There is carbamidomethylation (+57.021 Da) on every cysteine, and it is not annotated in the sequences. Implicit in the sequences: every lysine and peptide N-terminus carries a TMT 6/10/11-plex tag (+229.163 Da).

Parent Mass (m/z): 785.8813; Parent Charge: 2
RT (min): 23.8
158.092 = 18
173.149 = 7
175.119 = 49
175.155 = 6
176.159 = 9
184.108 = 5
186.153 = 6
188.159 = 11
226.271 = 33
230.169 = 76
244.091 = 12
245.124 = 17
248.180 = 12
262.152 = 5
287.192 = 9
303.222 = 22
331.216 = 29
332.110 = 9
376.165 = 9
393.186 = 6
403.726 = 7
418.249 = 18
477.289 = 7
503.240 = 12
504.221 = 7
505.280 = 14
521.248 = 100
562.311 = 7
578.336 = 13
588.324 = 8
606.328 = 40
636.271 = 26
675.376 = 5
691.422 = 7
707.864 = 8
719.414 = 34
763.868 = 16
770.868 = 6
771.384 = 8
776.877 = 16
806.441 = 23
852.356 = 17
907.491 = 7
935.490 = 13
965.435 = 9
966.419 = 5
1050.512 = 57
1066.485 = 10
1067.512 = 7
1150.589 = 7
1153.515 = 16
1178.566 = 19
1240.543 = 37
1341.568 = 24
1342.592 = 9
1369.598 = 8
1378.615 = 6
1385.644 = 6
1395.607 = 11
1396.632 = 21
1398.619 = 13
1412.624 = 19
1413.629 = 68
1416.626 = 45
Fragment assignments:
* 521.248 = y4
* 230.169 = intact tag
* 1050.512 = b8
* 175.119 = y1
* 606.328 = b4
* 1240.543 = y11
* 719.414 = b5
* 331.216 = b1
* 636.271 = y5
* 806.441 = b6
* 303.222 = a1
* 1396.632 = b11
* 1178.566 = b9
* 418.249 = b2
* 158.092 = y1-NH3
* 245.124 = y2-NH3
* 852.356 = y7
* 1153.515 = y10
* 776.877 = p-H2O²⁺
* 505.280 = b3
* 578.336 = a4
* 935.490 = b7
* 503.240 = y4-H2O
* 244.091 = internal DQ
* 1066.485 = y9
* 332.110 = internal SED
* 965.435 = y8
* 376.165 = y3-NH3
* 588.324 = b4-H2O
* 477.289 = a3
* 504.221 = y4-NH3
* 691.422 = a5
* 907.491 = a7
* 393.186 = y3
* 1378.615 = b11-H2O
* 262.152 = y2
Top hit: TSSTLSEDQMSR
Estimated probability: 0.99
PTMs: only the fixed ones | Molecular formula: C59[13C]4H108N17[15N]O26S | Share of listed intensity explained: 68% | Cleavages seen: 11 of 11 | Measured neutral mass: 1569.748 Da

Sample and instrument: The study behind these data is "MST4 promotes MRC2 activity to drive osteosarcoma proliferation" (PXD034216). Species: Homo sapiens. Sample details: strain: SaOS-2; material: osteosarcoma cells; tmt mix: MST4 overexpression and empty vector control, three replicates each. The protease used was trypsin. Acquisition details: instrument Orbitrap Fusion, fragmentation HCD.